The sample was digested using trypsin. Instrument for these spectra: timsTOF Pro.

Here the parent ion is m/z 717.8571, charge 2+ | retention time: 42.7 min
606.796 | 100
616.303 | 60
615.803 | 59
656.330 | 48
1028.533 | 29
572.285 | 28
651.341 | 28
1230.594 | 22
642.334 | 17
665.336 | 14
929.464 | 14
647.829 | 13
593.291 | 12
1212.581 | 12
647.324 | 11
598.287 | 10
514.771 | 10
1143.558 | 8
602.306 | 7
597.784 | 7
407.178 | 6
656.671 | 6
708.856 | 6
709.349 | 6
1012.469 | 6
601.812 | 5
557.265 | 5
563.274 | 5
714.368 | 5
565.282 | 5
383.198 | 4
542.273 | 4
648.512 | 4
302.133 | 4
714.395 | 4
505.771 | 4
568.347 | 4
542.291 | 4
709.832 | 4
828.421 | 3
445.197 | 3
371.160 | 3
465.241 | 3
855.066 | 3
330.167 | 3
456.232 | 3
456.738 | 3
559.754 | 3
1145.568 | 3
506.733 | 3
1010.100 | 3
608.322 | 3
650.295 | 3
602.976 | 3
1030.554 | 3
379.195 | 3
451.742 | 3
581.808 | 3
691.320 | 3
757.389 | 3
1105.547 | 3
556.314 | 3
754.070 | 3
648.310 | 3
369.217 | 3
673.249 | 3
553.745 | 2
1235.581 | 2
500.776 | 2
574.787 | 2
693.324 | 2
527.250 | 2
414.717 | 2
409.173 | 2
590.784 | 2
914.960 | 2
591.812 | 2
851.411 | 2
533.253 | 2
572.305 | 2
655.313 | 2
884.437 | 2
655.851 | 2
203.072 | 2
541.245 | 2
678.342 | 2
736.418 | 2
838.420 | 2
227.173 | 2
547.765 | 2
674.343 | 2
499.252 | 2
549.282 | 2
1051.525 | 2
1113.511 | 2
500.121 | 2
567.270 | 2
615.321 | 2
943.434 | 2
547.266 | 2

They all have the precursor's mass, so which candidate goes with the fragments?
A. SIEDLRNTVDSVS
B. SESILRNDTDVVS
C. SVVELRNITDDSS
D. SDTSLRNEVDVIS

Option A.

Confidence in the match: 99%
Ions assigned: 302.133 is int(VDS); 330.167 is b3+; 407.178 is y4+; 414.717 is b7++; 445.197 is b4+; 456.232 is b8-H2O++; 456.738 is b8-H2O++ M+1; 465.241 is b8++; 505.771 is b9-H2O++; 514.771 is b9++; 563.274 is b10-H2O++; 572.285 is b10++; 606.796 is b11-H2O++; 615.803 is b11++; 616.303 is b11++ M+1; 656.330 is b12-H2O++; 665.336 is b12++; 674.343 is y12++; 708.856 is precursor-H2O++; 709.349 is precursor-NH3++; 714.368 is b6+; 828.421 is b7+; 929.464 is b8+; 1028.533 is b9+; 1105.547 is y10+; 1143.558 is b10+; 1212.581 is b11-H2O+; 1230.594 is b11+